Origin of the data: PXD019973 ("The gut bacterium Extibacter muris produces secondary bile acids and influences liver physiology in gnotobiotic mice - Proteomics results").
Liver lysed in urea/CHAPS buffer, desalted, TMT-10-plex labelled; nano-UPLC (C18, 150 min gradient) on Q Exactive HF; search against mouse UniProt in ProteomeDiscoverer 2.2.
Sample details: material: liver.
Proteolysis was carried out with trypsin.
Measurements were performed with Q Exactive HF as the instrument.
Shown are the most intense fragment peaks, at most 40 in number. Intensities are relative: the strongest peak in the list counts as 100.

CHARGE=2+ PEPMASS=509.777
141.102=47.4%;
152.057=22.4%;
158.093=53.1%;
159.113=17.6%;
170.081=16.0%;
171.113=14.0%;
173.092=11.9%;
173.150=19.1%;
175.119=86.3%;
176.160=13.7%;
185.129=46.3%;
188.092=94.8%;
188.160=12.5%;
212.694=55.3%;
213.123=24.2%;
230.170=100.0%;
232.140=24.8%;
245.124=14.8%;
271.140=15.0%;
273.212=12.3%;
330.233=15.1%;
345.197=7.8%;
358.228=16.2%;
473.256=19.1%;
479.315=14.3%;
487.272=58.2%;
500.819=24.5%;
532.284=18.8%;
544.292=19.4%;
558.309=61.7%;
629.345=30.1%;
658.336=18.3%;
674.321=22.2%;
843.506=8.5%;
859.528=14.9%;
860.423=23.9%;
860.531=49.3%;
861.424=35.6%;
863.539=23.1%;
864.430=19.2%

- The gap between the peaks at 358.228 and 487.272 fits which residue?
  The match is glutamate (E): gap 129.044, residue mass 129.043.

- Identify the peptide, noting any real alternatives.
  {"(+229.16)-QEAAQSR": "90%"}

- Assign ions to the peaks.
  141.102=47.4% ?;
152.057=22.4% ?;
158.093=53.1% y1-17;
159.113=17.6% ?;
170.081=16.0% ?;
171.113=14.0% ?;
173.092=11.9% ?;
173.150=19.1% ?;
175.119=86.3% y1;
176.160=13.7% ?;
185.129=46.3% ?;
188.092=94.8% ?;
188.160=12.5% ?;
212.694=55.3% ?;
213.123=24.2% ?;
230.170=100.0% cleaved tag;
232.140=24.8% ?;
245.124=14.8% y2-17;
271.140=15.0% int(AAQ);
273.212=12.3% ?;
330.233=15.1% a1;
345.197=7.8% ?;
358.228=16.2% b1;
473.256=19.1% ?;
479.315=14.3% ?;
487.272=58.2% b2;
500.819=24.5% ?;
532.284=18.8% y5;
544.292=19.4% ?;
558.309=61.7% b3;
629.345=30.1% b4;
658.336=18.3% ?;
674.321=22.2% ?;
843.506=8.5% ?;
859.528=14.9% ?;
860.423=23.9% ?;
860.531=49.3% ?;
861.424=35.6% ?;
863.539=23.1% ?;
864.430=19.2% ?

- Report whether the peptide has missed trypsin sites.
  Missed cleavages: none.

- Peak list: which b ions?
  b1, b2, b3 and b4.

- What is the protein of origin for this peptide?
  PAT complex subunit CCDC47 (Ccdc47, Q9D024), residues 426 to 432.

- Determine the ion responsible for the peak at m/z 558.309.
  The m/z 558.309 peak is b3, meaning the first 3 residues (QEA), charge 1+.